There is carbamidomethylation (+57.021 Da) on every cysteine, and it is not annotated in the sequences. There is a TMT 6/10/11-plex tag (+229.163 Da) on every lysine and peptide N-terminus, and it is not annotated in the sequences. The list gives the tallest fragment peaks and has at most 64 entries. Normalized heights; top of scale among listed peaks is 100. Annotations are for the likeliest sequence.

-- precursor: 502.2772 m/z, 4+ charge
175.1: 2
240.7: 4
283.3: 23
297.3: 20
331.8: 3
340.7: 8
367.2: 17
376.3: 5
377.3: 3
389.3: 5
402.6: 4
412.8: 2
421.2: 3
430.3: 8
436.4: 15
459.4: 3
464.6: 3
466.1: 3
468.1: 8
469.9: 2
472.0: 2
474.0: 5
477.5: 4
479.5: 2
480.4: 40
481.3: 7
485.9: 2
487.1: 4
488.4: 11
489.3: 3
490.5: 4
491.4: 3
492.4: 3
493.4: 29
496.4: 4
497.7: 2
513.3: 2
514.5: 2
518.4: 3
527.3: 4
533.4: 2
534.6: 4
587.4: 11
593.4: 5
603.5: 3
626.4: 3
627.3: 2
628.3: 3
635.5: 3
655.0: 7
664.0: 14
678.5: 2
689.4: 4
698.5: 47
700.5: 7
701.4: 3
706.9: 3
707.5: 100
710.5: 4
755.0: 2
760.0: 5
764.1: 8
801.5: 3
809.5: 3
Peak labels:
175.1  y1
297.3  b3^2+
367.2  b1
389.3  y3
436.4  b10^3+
469.9  y8^2+
480.4  b2
481.3  b2 isotope
488.4  y4
489.3  y4 isotope
527.3  y9^2+
587.4  y5
593.4  b3
603.5  b9^2+
635.5  y11^2+
664.0  y12^2+
698.5  y13-18^2+
700.5  y6
707.5  y13^2+
710.5  b11^2+
760.0  b12^2+
764.1  y14^2+
801.5  y7
809.5  b13^2+
Possible identities:
1. HIISGSEDHTLVVVDR: 0.99
Chemical formula: C84[13C]4H145N24[15N]O28
Monoisotopic mass: 2005.0795 Da
Precursor mass error: +0.1 ppm
Share of listed intensity explained: 65%
Backbone bonds with an ion: 13 of 15
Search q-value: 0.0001
Protein: F-box/WD repeat-containing protein 9 (FBXW9, Q5XUX1)
Species: Homo sapiens
Precursor neutral mass: 2005.080 Da

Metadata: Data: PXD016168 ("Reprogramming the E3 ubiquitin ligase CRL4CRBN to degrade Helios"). The sample originates from Homo sapiens. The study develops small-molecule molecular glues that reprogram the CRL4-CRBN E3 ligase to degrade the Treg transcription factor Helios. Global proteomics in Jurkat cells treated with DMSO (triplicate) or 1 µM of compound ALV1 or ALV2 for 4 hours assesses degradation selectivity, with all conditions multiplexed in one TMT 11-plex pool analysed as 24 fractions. Sample conditions: run type: fraction series; strain: Jurkat; material: cells; health: T-cell acute lymphoblastic leukemia cell line; time: 4 hours; tmt channels: vehicle (DMSO) x3, ALV1 1 µM, ALV2 1 µM; fraction: 11. Protease: trypsin. Mass spectrometer: Orbitrap Fusion Lumos. Fragmentation method: CID. Fragment masses are of low resolution, good to about 0.5 m/z.